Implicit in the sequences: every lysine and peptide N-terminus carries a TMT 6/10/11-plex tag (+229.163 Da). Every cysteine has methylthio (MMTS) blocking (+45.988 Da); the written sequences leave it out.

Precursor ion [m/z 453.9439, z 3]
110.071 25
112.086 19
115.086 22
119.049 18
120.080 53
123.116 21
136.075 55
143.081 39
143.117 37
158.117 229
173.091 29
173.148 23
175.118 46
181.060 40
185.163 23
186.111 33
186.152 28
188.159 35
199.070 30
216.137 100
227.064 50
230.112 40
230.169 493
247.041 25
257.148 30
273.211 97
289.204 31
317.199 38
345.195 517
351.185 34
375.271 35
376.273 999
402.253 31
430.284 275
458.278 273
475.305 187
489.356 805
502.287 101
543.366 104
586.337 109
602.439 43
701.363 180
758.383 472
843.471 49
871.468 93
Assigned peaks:
376.27,y1
489.36,y2
602.44,y3
345.20,b1
458.28,b2
586.34,b3
701.36,b4
758.38,b5
871.47,b6
317.20,a1
430.28,a2
843.47,a6
230.17,cleaved tag
Proposed peptide: DIQDGLLK (very strong)
Modified residues: only the fixed ones; Calculated mass: 1358.8175 Da; Mass error: -5.6 ppm; Share of listed intensity explained: 72%; Bonds covered: 7 of 7; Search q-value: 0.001; Observed mass: 1358.810 Da

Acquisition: Species listed for the study: Mus musculus and Rattus norvegicus. Digestion was done with trypsin. What were the spectra measured on? Q Exactive HF.